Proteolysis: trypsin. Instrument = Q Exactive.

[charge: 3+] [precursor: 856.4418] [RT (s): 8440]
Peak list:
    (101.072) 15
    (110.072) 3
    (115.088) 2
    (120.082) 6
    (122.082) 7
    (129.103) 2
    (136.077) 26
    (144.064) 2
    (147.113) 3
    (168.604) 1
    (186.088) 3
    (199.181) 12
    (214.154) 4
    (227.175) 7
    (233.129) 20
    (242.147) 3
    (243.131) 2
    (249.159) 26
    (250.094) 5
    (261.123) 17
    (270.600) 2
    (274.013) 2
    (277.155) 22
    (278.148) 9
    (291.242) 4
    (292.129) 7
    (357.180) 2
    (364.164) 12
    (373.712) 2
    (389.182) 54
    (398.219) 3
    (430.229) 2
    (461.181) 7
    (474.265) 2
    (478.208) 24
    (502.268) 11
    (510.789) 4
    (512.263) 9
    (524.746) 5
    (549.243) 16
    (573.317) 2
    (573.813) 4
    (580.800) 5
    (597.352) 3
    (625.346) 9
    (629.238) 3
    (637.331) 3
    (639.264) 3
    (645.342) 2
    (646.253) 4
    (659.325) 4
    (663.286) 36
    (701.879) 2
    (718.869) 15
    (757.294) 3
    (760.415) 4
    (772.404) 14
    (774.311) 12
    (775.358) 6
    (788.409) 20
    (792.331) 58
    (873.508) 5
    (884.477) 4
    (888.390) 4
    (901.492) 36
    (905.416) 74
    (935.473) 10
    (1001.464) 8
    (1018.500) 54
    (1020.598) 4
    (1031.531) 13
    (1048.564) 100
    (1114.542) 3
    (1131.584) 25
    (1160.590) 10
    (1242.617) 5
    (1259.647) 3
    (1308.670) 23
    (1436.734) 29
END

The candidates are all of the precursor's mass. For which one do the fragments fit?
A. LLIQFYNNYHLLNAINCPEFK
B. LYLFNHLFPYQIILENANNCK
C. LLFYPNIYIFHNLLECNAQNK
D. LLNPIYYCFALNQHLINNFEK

Answer: B
Tally of matched b and y ions: 3 for A, 18 for B, 2 for C and 2 for D.

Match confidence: near certain, 99%
Matched peaks:
  147.113 y1
  364.164 y3
  478.208 y4
  549.243 y5
  663.286 y6
  792.331 y7
  905.416 y8
  1018.500 y9
  1131.584 y10
  1259.647 y11
  277.155 b2
  788.409 b6
  901.492 b7
  1048.564 b8
  573.317 b9++
  1308.670 b10
  1436.734 b11
  718.869 b11++
  129.103 y1-H2O
  461.181 y4-NH3
  646.253 y6-NH3
  774.311 y7-H2O
  888.390 y8-NH3
  1001.464 y9-NH3
  1242.617 y11-NH3
  884.477 b7-NH3
  1031.531 b8-NH3
  249.159 a2
  760.415 a6
  186.088 internal-NA
  199.181 internal-II-CO
  227.175 internal-II
  233.129 internal-PY-CO
  261.123 internal-PY
  292.129 internal-YQ
  357.180 internal-LEN
  389.182 internal-PYQ
  398.219 internal-HLF
  502.268 internal-PYQI
  512.263 internal-LFNH
  101.072 imm Q
  110.072 imm H
  120.082 imm F
  136.077 imm Y